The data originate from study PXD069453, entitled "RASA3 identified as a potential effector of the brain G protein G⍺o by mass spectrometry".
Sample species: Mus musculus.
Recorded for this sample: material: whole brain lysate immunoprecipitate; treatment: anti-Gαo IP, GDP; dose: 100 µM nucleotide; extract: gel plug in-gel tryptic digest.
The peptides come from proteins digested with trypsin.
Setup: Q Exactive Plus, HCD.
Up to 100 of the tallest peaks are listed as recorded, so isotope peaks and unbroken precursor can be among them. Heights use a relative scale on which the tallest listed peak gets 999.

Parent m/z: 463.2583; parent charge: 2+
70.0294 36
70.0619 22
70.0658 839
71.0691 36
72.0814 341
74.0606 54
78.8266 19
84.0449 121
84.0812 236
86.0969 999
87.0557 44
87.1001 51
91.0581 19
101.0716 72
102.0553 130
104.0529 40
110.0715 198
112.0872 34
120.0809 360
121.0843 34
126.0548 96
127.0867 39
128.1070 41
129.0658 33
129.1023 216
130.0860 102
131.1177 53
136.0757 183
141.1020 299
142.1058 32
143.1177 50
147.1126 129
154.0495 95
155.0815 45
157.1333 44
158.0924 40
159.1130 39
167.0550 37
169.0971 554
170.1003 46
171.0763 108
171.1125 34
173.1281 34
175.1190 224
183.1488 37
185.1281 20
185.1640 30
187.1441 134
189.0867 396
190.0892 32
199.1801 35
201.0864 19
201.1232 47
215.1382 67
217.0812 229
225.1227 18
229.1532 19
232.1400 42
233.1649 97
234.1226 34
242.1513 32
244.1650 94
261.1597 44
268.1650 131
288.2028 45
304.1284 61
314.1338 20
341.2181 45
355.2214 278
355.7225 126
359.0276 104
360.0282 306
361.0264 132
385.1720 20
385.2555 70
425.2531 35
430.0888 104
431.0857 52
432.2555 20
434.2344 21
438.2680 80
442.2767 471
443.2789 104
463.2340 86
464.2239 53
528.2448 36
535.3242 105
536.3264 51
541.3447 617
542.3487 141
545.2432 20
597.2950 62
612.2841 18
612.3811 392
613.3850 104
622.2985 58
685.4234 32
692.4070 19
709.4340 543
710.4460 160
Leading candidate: SEPAVGPLR
Probability: 99%
Lower-ranked matches: none in contention
Mods: none
Share of listed intensity explained: 63%
Bond coverage: 7 of 8
From protein: Sorbin and SH3 domain-containing protein 2 (Sorbs2, Q3UTJ2)
Residues: 339-347
Fragment annotation:
immonium P: 70.07
immonium P iso1: 71.07
immonium V: 72.08
immonium E-H2O: 84.04
immonium L/I: 86.10
immonium L/I iso1: 87.10
immonium E: 102.06
immonium R-NH3: 112.09
internal-GP-CO: 127.09
internal-PA-CO: 141.10
internal-PA-CO iso1: 142.11
internal-AV-CO: 143.12
internal-GP: 155.08
y(1)-NH3: 158.09
internal-PA: 169.10
internal-PA iso1: 170.10
internal-AV: 171.11
y(1): 175.12
a(2): 189.09
a(2) iso1: 190.09
b(2): 217.08
internal-PAV: 268.17
y(2): 288.20
b(3): 314.13
y(7)++: 355.22
y(7)++ iso1: 355.72
b(4): 385.17
y(3): 385.26
y(4)-NH3: 425.25
y(4): 442.28
y(4) iso1: 443.28
internal-PAVGPL: 535.32
internal-PAVGPL iso1: 536.33
y(5): 541.34
y(5) iso1: 542.35
y(6): 612.38
y(6) iso1: 613.39
y(7)-NH3: 692.41
y(7): 709.43